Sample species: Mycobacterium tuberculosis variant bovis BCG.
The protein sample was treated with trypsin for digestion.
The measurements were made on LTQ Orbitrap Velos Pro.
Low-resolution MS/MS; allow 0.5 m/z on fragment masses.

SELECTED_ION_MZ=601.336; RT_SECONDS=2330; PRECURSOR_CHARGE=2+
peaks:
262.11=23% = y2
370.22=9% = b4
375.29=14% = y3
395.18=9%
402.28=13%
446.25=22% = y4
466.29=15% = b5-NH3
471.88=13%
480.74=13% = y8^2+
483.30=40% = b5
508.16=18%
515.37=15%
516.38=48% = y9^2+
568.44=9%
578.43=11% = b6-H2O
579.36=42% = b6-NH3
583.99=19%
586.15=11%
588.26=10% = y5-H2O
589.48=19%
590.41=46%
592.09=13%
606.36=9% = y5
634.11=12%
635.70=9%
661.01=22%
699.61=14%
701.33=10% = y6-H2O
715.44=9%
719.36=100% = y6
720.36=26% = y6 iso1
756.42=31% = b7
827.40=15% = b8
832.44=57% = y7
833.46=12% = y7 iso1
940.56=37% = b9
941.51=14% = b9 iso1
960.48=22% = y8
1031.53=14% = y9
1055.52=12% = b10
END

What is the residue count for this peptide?
11 residues in total.

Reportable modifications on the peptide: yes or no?
Yes. What should be reported: carbamidomethylation on C7.

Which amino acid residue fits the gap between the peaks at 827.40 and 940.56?
With a residue mass of 113.08, leucine or isoleucine (L/I) matches the gap of 113.16.

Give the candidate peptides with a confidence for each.
GLAQLLC(+57.02)AIDK
Reliability: very strong